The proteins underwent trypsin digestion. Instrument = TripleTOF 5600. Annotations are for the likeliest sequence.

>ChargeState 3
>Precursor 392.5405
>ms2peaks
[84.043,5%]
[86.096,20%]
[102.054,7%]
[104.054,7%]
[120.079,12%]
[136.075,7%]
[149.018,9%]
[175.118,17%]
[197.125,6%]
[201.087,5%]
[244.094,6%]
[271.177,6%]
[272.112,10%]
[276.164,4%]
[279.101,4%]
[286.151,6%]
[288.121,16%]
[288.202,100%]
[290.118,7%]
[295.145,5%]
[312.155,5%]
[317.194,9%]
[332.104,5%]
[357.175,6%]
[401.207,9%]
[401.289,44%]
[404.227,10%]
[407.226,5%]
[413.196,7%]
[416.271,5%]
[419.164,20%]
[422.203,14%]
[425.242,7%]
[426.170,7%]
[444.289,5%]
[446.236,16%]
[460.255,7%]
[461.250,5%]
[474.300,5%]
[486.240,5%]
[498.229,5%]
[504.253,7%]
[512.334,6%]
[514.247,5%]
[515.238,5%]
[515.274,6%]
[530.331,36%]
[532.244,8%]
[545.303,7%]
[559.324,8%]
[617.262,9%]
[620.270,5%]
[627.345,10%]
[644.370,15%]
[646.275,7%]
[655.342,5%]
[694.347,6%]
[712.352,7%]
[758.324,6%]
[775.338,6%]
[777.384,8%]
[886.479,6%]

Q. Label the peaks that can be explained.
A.
* 86.096 = Imm-L/I
* 102.054 = Imm-E
* 104.054 = Imm-M
* 175.118 = y1
* 201.087 = AE internal
* 244.094 = NE internal
* 271.177 = y2-NH3
* 272.112 = b3-H2O
* 288.121 = SAE internal
* 288.202 = y2
* 290.118 = b3
* 357.175 = EIN internal
* 401.207 = SAEI internal
* 401.289 = y3
* 419.164 = b4
* 504.253 = a5
* 530.331 = y4
* 532.244 = b5
* 627.345 = y5-NH3
* 644.370 = y5
* 646.275 = b6
* 775.338 = b7

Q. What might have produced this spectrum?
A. MSAEINEIIR, 99%

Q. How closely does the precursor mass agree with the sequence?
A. Theory gives m/z 392.5411; the error is then -1.6 ppm.

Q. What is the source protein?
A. Vinculin (VCL, P18206), residues 237 to 246.

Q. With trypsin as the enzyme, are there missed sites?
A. No site was missed.